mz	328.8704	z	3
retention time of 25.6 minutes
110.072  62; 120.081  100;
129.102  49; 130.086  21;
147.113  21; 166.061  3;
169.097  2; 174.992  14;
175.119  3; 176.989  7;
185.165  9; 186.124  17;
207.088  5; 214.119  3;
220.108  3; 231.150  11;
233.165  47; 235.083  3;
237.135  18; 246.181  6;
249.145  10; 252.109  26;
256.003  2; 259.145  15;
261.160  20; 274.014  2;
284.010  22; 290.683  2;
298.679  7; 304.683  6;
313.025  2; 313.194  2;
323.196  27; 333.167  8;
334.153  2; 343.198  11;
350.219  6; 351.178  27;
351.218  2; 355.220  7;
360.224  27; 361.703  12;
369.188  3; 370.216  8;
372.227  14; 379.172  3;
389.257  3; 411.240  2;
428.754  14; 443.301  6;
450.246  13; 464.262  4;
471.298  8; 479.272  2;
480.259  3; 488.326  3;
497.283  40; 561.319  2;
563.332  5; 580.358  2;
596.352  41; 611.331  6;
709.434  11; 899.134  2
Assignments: 147.113 is y1; 246.181 is y2; 360.224 is y3; 497.283 is y4; 249.145 is y4++; 596.352 is y5; 298.679 is y5++; 709.434 is y6; 355.220 is y6++; 428.754 is y7++; 389.257 is b3; 488.326 is b4; 313.194 is b5++; 370.216 is b6++; 129.102 is y1-H2O; 130.086 is y1-NH3; 343.198 is y3-NH3; 479.272 is y4-H2O; 480.259 is y4-NH3; 259.145 is b2-NH3; 372.227 is b3-NH3; 186.124 is b3-H2O++; 471.298 is b4-NH3; 304.683 is b5-NH3++; 361.703 is b6-NH3++; 411.240 is b7-NH3++; 323.196 is p-NH3+++; 214.119 is int(NV); 233.165 is int(FL-CO); 237.135 is int(VH); 252.109 is int(HN); 261.160 is int(FL); 350.219 is int(LVH); 351.178 is int(VHN); 450.246 is int(VHNV); 464.262 is int(LVHN); 110.072 is imm H; 120.081 is imm F
Possible peptides: {"KFLVHNVK": "99%"}
Formula: C47H77N13O10
Precursor error: -2.3 ppm
Matched intensity: 84%
Cleavages seen: 7 of 7
Protein match: Large ribosomal subunit protein eL32 (RPL32, P62910)
Location: 76-83
Organism: Homo sapiens
Residues the ladder does not order: none

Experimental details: The sample was taken from Homo sapiens. The protease used was trypsin. Fragmentation = HCD.